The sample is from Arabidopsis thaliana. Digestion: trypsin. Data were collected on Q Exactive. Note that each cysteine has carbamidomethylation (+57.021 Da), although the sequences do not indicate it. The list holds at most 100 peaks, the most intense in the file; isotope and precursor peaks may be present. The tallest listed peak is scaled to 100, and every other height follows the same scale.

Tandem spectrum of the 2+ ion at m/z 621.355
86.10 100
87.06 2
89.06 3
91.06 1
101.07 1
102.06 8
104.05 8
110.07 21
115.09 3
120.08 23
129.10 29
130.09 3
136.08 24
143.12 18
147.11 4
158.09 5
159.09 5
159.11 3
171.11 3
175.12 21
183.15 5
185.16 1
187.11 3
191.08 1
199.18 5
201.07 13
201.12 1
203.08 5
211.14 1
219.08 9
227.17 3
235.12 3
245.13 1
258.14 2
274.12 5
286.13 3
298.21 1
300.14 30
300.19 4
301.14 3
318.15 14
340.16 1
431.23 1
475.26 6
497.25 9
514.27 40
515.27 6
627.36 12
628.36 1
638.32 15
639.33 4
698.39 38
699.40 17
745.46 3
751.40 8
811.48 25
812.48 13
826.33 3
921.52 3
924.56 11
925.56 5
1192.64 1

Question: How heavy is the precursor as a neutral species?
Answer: 1240.695 Da, found by subtracting 1.00728 from the m/z and multiplying the difference by 2.

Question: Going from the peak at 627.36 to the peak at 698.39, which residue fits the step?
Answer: A difference of 71.03 is observed; it matches alanine (A), residue mass 71.04.

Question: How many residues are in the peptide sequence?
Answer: Its length is 13 residues.

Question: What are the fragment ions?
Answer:
  175.12 y(1)
  514.27 y(6)
  627.36 y(7)
  698.39 y(8)
  811.48 y(9)
  924.56 y(10)
  219.08 b(2)
  318.15 b(3)
  431.23 b(4)
  158.09 y(1)-NH3
  497.25 y(6)-NH3
  201.07 b(2)-H2O
  300.14 b(3)-H2O
  921.52 b(10)-H2O
  191.08 a(2)
  159.11 internal-SV-CO
  183.15 internal-LP-CO
  187.11 internal-SV
  199.18 internal-LI-CO
  211.14 internal-LP
  227.17 internal-LI
  298.21 internal-LIA
  300.19 internal-SVL
  340.16 internal-PGGGA
  86.10 imm. L/I
  104.05 imm. M
  301.14 b(3)-H2O 13C
  515.27 y(6) 13C
  628.36 y(7) 13C
  699.40 y(8) 13C
  812.48 y(9) 13C
  925.56 y(10) 13C

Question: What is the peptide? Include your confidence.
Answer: MSVLIALPGGGAR, secure, 99%